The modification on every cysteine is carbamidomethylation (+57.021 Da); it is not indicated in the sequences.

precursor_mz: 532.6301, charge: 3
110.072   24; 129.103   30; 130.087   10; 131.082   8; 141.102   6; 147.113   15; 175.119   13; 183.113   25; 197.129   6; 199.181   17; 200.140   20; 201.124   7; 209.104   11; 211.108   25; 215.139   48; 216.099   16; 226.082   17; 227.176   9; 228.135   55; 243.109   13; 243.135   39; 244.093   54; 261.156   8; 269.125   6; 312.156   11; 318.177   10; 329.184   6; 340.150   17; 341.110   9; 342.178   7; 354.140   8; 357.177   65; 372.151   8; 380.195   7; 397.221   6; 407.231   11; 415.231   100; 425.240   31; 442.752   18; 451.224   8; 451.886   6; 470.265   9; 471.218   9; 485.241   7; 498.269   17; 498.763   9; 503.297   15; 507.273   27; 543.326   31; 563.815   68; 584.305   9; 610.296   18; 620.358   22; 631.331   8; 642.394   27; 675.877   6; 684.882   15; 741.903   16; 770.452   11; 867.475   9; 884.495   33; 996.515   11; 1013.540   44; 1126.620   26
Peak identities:
147.113	y1 +K
261.156	y2 +N
131.082	y2^2
318.177	y3 +G
415.231	y4 +P
543.326	y5 +K
642.394	y6 +V
770.452	y7 +Q
884.495	y8 +N
442.752	y8^2
1013.540	y9 +E
507.273	y9^2
1126.620	y10 +I
563.815	y10^2
620.358	y11^2 +I
684.882	y12^2 +E
741.903	y13^2 +N
228.135	b2 +IN
357.177	b3 +E
470.265	b4 +I
129.103	y1-H2O
130.087	y1-NH3
397.221	y4-H2O
867.475	y8-NH3
996.515	y9-NH3
498.269	y9-H2O^2
498.763	y9-NH3^2
675.877	y12-H2O^2
211.108	b2-NH3
340.150	b3-NH3
200.140	a2
329.184	a3
199.181	int(II-CO)
215.139	int(EI-CO)
216.099	int(NE-CO)
226.082	int(NE-H2O)
227.176	int(II)
243.109	int(NQ)
243.135	int(EI)
244.093	int(NE)
269.125	int(PGN)
342.178	int(NQV)
354.140	int(ENQ-H2O)
372.151	int(ENQ)
471.218	int(ENQV)
485.241	int(IENQ)
Candidate: INEIIENQVKPGNK
Posterior probability: 99%
Not ruled out: none
Calculated mass: 1594.8679 Da | Precursor mass error: +0.4 ppm | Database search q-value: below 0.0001 | Measured neutral mass: 1594.868 Da

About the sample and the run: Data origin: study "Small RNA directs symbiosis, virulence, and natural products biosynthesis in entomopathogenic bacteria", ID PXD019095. This sample is of Photorhabdus laumondii origin. Proteins were subjected to digestion with trypsin. The mass spectrometer used for acquisition was Q Exactive.